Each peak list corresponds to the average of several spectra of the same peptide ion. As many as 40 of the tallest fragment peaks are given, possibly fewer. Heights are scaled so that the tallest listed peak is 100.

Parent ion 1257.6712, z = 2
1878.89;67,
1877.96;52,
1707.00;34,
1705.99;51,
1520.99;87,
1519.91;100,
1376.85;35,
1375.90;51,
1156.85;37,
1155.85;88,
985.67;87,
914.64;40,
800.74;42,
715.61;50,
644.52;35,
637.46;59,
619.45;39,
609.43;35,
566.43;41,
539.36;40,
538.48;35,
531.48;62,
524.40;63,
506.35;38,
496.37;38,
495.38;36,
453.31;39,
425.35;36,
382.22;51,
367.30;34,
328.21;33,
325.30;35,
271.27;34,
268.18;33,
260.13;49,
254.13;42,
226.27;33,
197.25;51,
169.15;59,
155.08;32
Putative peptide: AAGAGPVLGDWGSGYGIAAQALTAVIK (prob. 0.99)
Modifications: none; Elemental formula: C114H180N30O34; Monoisotopic mass: 2513.3278 Da; Intensity explained: 68%; Cleavages seen: 15 of 26
Identified fragments: 1519.91 -> y16, 1155.85 -> y12, 1520.99 -> y16 M+1, 985.67 -> y10, 1878.89 -> y19 M+1, 524.40 -> b7, 531.48 -> y5, 637.46 -> b8, 1877.96 -> y19, 1705.99 -> y17, 1375.90 -> y14, 715.61 -> y7, 260.13 -> y2, 914.64 -> y9, 619.45 -> b8-H2O, 496.37 -> a7, 506.35 -> b7-H2O, 1156.85 -> y12 M+1, 425.35 -> b6, 609.43 -> a8, 1376.85 -> y14 M+1, 644.52 -> y6, 271.27 -> b4, 1707.00 -> y17 M+1, 328.21 -> b5

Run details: The sample derives from Zea mays. Spectra were acquired by HCD fragmentation. MS2 resolution: low (0.5 m/z tolerance).